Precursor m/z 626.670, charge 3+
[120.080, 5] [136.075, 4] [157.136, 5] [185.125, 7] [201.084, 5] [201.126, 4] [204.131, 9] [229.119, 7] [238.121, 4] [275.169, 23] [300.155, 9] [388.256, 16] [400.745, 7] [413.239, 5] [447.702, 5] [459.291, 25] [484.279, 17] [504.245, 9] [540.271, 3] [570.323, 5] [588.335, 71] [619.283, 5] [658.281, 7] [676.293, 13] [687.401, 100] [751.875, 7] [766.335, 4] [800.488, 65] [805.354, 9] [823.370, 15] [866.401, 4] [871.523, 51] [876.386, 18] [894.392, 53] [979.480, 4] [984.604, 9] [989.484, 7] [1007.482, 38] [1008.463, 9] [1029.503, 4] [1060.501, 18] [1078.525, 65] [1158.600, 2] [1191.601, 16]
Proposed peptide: GPGTSFEFALAIVEALAGK
Estimated probability: 98%
Mods: none; Chemical formula: C87H136N20O26; Monoisotopic mass: 1876.9935 Da; Explained intensity: 88%; Cleavages seen: 11 of 18; Protein: Parkinson disease protein 7 homolog (PARK7, Q0R678); Residues: 157-175; Species: Sus scrofa; Observed mass: 1876.988 Da
Fragment matches: immonium F 120.080, y2 204.131, int VE 229.119, y3 275.169, int VEA 300.155, y4 388.256, y8++ 400.745, int AIVE 413.239, y5 459.291, y6-H2O 570.323, y6 588.335, b7-H2O 658.281, b7 676.293, y7 687.401, y8 800.488, b8-H2O 805.354, b8 823.370, a9 866.401, y9 871.523, b9-H2O 876.386, b9 894.392, a10 979.480, y10 984.604, b10-H2O 989.484, b10 1007.482, b11-H2O 1060.501, b11 1078.525, b12 1191.601

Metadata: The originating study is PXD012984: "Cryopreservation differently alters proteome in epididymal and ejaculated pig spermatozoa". Source species: Sus scrofa domesticus. The peptides result from digestion with trypsin. The experiment used TripleTOF 5600 as its mass spectrometer.